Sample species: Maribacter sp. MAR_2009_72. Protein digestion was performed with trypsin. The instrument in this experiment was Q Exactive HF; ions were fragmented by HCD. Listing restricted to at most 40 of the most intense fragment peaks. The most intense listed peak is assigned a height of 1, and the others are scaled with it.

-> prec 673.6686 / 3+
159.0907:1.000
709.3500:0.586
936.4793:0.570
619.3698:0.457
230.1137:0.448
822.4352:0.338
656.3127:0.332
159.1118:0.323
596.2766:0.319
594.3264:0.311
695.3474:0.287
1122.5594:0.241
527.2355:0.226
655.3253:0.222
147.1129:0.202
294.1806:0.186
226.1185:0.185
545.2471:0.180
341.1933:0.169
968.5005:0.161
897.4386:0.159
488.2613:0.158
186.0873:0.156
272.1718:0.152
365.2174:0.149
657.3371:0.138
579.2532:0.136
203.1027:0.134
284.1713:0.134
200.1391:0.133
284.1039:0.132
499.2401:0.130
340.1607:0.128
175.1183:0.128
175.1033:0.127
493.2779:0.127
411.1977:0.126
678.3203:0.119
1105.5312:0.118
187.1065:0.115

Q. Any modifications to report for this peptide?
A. No reportable modification.

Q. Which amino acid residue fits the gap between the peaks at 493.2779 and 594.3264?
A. For a gap of 101.0485, the match is threonine (T), with residue mass 101.0477.

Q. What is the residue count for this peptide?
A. Residues: 19.

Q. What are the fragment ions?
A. 147.1129 = y1; 294.1806 = y2; 365.2174 = y3; 493.2779 = y5; 594.3264 = y6; 709.3500 = y7; 822.4352 = y8; 936.4793 = y9; 1122.5594 = y10; 203.1027 = b2; 897.4386 = b9; 1105.5312 = y10-NH3; 695.3474 = y13-NH3²⁺; 186.0873 = internal NA; 226.1185 = internal PQ; 230.1137 = internal TGA; 340.1607 = internal PQN; 411.1977 = internal PQNA; 596.2766 = internal PQNAAN; 159.0907 = immonium W

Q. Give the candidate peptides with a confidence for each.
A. TTPQNAANVWNIDTGAAFK
Posterior probability: 99%